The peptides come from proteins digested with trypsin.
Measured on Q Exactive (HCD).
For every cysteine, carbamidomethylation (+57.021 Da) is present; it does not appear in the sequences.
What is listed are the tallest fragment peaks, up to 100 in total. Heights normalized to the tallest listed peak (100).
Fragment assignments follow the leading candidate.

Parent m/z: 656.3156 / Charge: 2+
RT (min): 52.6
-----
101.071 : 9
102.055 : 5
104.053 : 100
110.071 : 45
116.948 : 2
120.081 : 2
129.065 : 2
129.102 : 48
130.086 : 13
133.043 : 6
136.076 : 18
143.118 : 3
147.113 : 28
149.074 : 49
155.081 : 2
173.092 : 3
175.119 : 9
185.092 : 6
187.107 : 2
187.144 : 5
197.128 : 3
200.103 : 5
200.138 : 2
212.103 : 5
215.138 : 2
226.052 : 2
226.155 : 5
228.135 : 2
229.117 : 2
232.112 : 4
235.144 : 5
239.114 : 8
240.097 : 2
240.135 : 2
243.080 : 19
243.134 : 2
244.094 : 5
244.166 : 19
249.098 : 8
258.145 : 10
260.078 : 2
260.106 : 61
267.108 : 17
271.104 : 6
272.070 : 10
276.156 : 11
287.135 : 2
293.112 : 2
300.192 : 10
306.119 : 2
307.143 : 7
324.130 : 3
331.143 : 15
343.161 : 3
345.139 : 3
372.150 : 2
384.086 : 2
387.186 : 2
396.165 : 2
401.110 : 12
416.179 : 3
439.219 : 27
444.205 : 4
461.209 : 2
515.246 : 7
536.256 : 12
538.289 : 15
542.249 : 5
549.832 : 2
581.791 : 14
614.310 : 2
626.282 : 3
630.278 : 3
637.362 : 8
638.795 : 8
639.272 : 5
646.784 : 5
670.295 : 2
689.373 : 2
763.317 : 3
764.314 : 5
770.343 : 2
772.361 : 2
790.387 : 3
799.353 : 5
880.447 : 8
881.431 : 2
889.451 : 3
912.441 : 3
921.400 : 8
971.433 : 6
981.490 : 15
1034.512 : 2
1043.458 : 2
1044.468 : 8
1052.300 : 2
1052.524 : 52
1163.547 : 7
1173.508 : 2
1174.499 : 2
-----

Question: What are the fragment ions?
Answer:
y1 +K 147.11
y2 +E 276.16
y3 +Y 439.22
y4 +V 538.29
y5 +V 637.36
y7 +NE 880.45
y8 +T 981.49
y9 +A 1052.52
b2 +MQ 260.11
b3 +A 331.14
y1-H2O 129.10
y1-NH3 130.09
y2-H2O 258.15
y9-H2O 1034.51
y10-NH3 1163.55
y10-H2O 2+ 581.79
b2-NH3 243.08
a2 232.11
int(AT-H2O) 155.08
int(AT) 173.09
int(QA) 200.10
int(EV) 229.12
int(NE) 244.09
int(ATN) 287.14
int(YE) 293.11
int(NEV) 343.16
int(TNE) 345.14
int(ATNE) 416.18
imm Q 101.07
imm E 102.06
imm M 104.05
imm Y 136.08

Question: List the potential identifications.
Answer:
* MQATNEVVYEK, 0.99

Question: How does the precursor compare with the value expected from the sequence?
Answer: Referenced to the computed m/z of 656.3161, the error is -0.8 ppm.

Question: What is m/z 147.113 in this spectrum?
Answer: The peak at m/z 147.113 belongs to y1, i.e. the last residue (K), charge 1+.